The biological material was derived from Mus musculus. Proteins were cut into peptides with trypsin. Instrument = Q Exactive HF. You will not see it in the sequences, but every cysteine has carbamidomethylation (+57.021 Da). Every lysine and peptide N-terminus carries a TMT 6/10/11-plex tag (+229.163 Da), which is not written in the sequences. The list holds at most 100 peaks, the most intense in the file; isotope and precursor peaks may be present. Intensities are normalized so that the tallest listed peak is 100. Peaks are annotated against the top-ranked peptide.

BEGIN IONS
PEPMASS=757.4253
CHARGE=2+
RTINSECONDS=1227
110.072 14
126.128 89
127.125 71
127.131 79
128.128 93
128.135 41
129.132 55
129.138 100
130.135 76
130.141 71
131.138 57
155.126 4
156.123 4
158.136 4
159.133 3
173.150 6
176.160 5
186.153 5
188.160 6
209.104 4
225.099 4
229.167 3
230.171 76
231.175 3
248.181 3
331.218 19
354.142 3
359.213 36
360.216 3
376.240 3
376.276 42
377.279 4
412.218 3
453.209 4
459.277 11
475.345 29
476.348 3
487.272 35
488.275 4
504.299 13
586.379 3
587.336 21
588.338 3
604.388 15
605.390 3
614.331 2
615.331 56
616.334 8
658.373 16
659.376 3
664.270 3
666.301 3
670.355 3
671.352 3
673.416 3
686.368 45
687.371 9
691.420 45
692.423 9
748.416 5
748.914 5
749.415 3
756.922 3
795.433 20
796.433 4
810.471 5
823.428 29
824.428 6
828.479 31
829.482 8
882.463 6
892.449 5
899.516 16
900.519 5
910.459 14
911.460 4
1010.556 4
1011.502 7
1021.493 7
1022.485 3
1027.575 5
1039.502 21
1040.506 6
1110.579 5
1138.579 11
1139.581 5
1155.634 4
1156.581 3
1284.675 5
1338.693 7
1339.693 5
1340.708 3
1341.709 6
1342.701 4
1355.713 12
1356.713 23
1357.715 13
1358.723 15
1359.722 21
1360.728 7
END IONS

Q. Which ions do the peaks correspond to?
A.
mz,ion
376.276,y1
475.345,y2
604.388,y3
691.420,y4
828.479,y5
899.516,y6
1027.575,y7
1155.634,y8
359.213,b1
487.272,b2
615.331,b3
686.368,b4
823.428,b5
412.218,b5^2+
910.459,b6
1039.502,b7
1138.579,b8
586.379,y3-H2O
673.416,y4-H2O
810.471,y5-H2O
1010.556,y7-NH3
892.449,b6-H2O
1021.493,b7-H2O
331.218,a1
459.277,a2
587.336,a3
658.373,a4
795.433,a5
882.463,a6
1011.502,a7
1110.579,a8
748.416,precursor-H2O^2+
748.914,precursor-NH3^2+
209.104,internal AH
225.099,internal HS
354.142,internal HSE
453.209,internal HSEV
110.072,imm(H)
230.171,whole tag
126.128,reporter
127.125,reporter
127.131,reporter
128.128,reporter
128.135,reporter
129.132,reporter
129.138,reporter
130.135,reporter
130.141,reporter
131.138,reporter
231.175,whole tag M+1
360.216,b1 M+1
377.279,y1 M+1
476.348,y2 M+1
488.275,b2 M+1
588.338,a3 M+1
605.390,y3 M+1
616.334,b3 M+1
659.376,a4 M+1
687.371,b4 M+1
692.423,y4 M+1
749.415,precursor-NH3^2+ M+1
796.433,a5 M+1
824.428,b5 M+1
829.482,y5 M+1
900.519,y6 M+1
911.460,b6 M+1
1040.506,b7 M+1
1139.581,b8 M+1

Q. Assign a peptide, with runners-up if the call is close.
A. {"EQQAHSEVK": "99%"}